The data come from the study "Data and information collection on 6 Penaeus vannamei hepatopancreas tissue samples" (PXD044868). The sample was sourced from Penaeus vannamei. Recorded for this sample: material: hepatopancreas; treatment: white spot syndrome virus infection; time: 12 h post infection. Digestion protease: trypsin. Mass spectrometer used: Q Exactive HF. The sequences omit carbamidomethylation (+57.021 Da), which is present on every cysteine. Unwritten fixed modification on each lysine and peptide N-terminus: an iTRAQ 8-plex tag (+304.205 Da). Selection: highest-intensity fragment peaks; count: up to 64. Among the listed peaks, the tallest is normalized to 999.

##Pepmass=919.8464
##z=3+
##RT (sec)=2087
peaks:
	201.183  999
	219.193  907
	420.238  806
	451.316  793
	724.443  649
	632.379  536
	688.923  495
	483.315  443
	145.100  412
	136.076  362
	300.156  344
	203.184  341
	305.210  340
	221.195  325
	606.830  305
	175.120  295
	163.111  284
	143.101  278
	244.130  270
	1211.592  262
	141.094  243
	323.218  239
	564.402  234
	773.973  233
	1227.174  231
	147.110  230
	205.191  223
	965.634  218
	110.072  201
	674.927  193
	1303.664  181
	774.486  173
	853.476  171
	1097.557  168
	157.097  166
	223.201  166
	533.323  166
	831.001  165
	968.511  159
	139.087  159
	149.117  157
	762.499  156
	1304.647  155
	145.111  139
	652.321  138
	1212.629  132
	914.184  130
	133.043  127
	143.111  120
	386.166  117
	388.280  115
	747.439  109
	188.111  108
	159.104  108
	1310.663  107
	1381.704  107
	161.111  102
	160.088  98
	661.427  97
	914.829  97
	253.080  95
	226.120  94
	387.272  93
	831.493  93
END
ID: DLKPSNIAVNEDCELK
Chance of being right: 0.99
Molecular formula: C98[13C]21H201N30[15N]3O38S
Mass error: +1.0 ppm
Intensity explained: 37%
Backbone bonds with an ion: 12 of 15
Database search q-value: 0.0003
Neutral mass: 2756.517 Da
Stretches of unproven order: P4-N6, C13-E14
What each peak is: imm C(cam) = 133.04, b1 = 420.24, y1 = 451.32, b3^2 = 483.32, b2 = 533.32, y2 = 564.40, b6^2 = 632.38, b7^2 = 688.92, b8^2 = 724.44, b9^2 = 773.97, b10^2 = 831.00, y4 = 853.48, parent-17^3 = 914.18, b3 = 965.63, y5 = 968.51, y6 = 1097.56, y7 = 1211.59, y8 = 1310.66, y9 = 1381.70